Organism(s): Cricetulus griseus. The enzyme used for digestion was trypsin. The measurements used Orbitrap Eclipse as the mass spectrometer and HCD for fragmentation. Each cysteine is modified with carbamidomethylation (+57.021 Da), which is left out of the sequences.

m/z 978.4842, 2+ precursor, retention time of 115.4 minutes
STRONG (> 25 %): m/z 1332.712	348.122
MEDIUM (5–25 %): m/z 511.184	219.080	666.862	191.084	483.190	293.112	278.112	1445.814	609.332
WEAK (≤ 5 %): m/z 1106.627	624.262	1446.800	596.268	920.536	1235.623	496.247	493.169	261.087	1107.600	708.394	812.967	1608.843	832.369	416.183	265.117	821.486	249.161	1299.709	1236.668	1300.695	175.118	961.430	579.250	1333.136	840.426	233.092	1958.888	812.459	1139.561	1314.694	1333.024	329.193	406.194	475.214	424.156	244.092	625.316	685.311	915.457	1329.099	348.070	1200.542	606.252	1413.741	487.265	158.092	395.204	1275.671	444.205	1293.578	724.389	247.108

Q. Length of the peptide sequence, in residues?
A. 17 residues in total.

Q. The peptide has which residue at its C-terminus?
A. Arginine, R.

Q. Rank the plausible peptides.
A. SMEYIPEGEVLVLTYGR, 0.99

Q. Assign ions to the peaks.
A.
175.118: y1
395.204: y3
496.247: y4
609.332: y5
708.394: y6
821.486: y7
1106.627: y10
1332.712: y12
666.862: y12++
1445.814: y13
1608.843: y14
219.080: b2
348.122: b3
511.184: b4
624.262: b5
158.092: y1-NH3
1314.694: y12-H2O
493.169: b4-H2O
606.252: b5-H2O
832.369: b7-H2O
191.084: a2
483.190: a4
596.268: a5
247.108: internal TY-H2O
265.117: internal TY
293.112: internal EY
406.194: internal EYI
625.316: internal PEGEVL